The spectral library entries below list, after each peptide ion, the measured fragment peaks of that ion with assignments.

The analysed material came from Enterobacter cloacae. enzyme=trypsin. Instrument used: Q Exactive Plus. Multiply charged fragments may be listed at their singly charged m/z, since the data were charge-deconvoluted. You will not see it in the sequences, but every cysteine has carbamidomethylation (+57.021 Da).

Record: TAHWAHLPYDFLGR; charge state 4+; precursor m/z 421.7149
120.081 : 1000 "immonium F"
232.141 : 792 "y2+"
1188.505 : 777
618.363 : 696
175.119 : 689 "y1+"
1116.521 : 606
345.225 : 489 "y3+"
376.151 : 462 "internal PYD"
817.415 : 443 "b7+"
1269.527 : 423
199.181 : 416
197.129 : 401
425.263 : 382
183.150 : 364
964.391 : 305
309.684 : 302
143.118 : 282
304.162 : 271 "y5++"
1192.557 : 255 "b10+"
704.331 : 243
768.399 : 232
881.484 : 218
1439.642 : 195
136.076 : 194 "immonium Y"
1090.471 : 188
704.325 : 187 "b6+"
405.211 : 177
312.178 : 169
610.345 : 151
217.136 : 149
1020.472 : 140
215.139 : 139
492.295 : 135 "y4+"
676.333 : 130 "a6+"
653.378 : 127
726.373 : 117
173.092 : 113 "b2+"
158.093 : 105 "y1-NH3+"
446.708 : 103
211.145 : 102
495.224 : 102
286.152 : 99
145.097 : 94 "a2+"
567.274 : 88 "b5+"
310.152 : 87 "b3+"
129.102 : 87
672.408 : 83
215.114 : 80 "y2-NH3+"
1045.487 : 78
538.350 : 78
367.237 : 77
159.092 : 77 "immonium W"
1049.536 : 76
187.144 : 76
1251.515 : 76
476.251 : 74
1053.571 : 74
472.292 : 69
272.173 : 68
460.688 : 68
521.311 : 65
645.330 : 64
116.071 : 63
147.113 : 63
Confidence: secure